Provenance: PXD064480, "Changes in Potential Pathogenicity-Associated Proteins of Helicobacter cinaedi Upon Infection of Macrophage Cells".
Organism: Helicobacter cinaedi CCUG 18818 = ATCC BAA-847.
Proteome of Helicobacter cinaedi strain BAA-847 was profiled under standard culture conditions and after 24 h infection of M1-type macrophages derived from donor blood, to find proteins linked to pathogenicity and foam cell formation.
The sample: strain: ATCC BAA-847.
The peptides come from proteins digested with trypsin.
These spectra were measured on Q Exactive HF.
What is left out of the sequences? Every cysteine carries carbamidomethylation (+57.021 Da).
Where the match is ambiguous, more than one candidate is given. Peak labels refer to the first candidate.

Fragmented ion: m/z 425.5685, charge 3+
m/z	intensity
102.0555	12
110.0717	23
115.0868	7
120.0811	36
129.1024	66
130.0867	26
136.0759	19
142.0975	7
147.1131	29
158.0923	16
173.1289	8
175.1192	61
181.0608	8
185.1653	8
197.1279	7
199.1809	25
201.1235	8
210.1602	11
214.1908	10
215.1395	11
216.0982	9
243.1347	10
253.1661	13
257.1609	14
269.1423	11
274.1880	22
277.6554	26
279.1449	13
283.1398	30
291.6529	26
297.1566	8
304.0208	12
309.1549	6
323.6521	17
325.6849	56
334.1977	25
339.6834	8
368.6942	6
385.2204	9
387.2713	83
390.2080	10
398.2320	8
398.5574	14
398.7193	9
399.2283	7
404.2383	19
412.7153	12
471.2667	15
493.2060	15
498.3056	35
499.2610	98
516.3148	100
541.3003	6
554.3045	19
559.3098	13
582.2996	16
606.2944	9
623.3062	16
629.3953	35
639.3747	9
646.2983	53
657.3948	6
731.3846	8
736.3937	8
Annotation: 102.0555 [immonium E], 158.0923 [y_1-NH3], 175.1192 [y_1], 215.1395 [LE-CO internal], 243.1347 [LE internal], 253.1661 [b_2-NH3], 257.1609 [y_2-NH3], 274.1880 [y_2], 323.6521 [b_5²⁺], 385.2204 [b_3], 387.2713 [y_3], 404.2383 [p-CH4SO³⁺], 471.2667 [a_4], 498.3056 [y_4-H2O], 499.2610 [b_4], 516.3148 [y_4], 582.2996 [b_5-CH4SO], 629.3953 [y_5], 646.2983 [b_5]
Call: IRDNM[+15.9949]LELVR
Assignment confidence: confident
Could also be: -
Precursor error: +1.9 ppm
Matched intensity: 48%
Backbone bonds with an ion: 7 of 9
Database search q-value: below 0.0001
Protein: Large ribosomal subunit protein uL1 (rplA, A0AAI8MNV4)
Residues: 186-195
Species: Helicobacter cinaedi
Precursor neutral mass: 1273.684 Da